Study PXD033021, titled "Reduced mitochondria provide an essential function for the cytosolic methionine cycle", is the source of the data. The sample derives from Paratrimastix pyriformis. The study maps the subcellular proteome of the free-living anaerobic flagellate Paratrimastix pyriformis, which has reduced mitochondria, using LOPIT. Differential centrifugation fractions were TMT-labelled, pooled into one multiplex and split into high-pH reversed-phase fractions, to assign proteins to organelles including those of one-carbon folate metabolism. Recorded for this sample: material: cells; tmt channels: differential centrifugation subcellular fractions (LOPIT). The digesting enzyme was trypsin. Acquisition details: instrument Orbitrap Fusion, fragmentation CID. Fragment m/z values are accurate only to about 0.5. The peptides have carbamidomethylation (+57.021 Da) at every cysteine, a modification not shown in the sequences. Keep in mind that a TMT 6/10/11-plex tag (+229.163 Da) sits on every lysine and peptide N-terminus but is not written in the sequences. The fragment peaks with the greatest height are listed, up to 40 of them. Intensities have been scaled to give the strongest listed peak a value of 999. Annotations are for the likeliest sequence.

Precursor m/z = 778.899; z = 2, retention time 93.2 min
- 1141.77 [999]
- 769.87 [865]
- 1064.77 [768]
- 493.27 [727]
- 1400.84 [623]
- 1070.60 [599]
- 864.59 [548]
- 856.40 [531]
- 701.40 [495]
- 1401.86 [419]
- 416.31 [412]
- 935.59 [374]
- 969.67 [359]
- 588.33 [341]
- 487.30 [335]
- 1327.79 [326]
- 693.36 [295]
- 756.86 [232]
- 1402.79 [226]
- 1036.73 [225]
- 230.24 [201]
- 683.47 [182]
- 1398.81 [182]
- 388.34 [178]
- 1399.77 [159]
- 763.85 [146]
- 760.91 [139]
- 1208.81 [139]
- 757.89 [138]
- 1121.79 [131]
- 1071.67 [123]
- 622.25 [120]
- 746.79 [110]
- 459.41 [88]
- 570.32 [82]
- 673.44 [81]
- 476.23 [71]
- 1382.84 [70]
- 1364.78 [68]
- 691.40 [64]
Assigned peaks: y11 = 1141.77; parent-H2O^2 = 769.87; y5 = 493.27; y10 = 1070.60; b5 = 864.59; y8 = 856.40; b4 = 701.40; b1 = 416.31; b6 = 935.59; y9 = 969.67; b3 = 588.33; b2 = 487.30; y7 = 693.36; a7 = 1036.73; b4-H2O = 683.47; a1 = 388.34; b9 = 1208.81; b8 = 1121.79; y10 M+1 = 1071.67; y6 = 622.25; a2 = 459.41; b3-H2O = 570.32; a4 = 673.44; y5-NH3 = 476.23; b11 = 1382.84; b11-H2O = 1364.78
Call: WATLYAEGSSSR (almost certain, 99%)
Chemical formula: C66[13C]4H106N17[15N]O22
Monoisotopic mass: 1555.7834 Da
Explained intensity: 69%
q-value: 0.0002
From protein: Methylenetetrahydrofolate reductase 1 (PAPYR_5097, A0ABQ8UQQ9)
Location: 520-531
Organism: Paratrimastix pyriformis
Order not fixed by the main ion series: none